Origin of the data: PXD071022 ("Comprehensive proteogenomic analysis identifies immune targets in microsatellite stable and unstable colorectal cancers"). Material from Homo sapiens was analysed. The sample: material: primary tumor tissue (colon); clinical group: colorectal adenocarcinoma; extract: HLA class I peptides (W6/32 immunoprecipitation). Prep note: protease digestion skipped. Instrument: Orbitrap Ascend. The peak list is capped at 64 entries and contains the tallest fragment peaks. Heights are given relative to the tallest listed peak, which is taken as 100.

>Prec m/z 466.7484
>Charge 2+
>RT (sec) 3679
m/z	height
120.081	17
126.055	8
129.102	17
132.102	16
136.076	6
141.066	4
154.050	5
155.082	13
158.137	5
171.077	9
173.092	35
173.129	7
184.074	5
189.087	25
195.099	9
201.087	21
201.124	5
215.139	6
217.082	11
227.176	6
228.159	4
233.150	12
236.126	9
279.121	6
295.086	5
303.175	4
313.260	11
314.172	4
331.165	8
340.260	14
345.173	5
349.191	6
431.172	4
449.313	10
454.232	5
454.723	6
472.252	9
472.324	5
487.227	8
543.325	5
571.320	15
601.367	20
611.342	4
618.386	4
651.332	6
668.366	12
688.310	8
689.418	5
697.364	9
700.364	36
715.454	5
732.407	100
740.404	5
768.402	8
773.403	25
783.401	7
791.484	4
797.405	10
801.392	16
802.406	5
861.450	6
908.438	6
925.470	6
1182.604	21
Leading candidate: AEMERALL
Match probability: 0.99
Modifications: none | Formula: C39H69N11O13S | Theoretical neutral mass: 931.4797 Da | Error: +2.7 ppm | Explained intensity: 36% | Source protein: Pleckstrin homology-like domain family B member 1 (PHLDB1, Q86UU1) | Taxon: Homo sapiens
Annotation:
  132.102 y1+ +L
  472.324 y4+ +RAL
  601.367 y5+ +E
  732.407 y6+ +M
  861.450 y7+ +E
  201.087 b2+ +AE
  688.310 b6+
  801.392 b7+ +L
  227.176 y2-H2O+
  173.092 a2+
  773.403 a7+